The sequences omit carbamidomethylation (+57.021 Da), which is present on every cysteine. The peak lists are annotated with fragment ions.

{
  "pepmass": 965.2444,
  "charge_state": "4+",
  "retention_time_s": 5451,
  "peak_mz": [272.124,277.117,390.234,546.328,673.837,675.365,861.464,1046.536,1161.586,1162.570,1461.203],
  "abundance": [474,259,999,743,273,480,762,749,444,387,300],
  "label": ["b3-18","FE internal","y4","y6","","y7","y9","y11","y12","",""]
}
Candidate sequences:
* TSTFEITQLTSSLDVKKGDSVTTSGLDGQSVEGVSVGK (prob. 60%)
Measured neutral mass: 3856.948 Da

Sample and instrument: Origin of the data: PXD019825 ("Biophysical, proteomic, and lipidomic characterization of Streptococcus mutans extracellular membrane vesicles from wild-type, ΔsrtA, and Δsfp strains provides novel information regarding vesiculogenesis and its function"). The origin of the sample is Streptococcus mutans serotype C. Experimental condition: material: cytoplasmic membrane; medium: Terleckyj defined medium; genotype: sfp deletion. Proteins were proteolysed with trypsin. Instrument used: Q Exactive HF.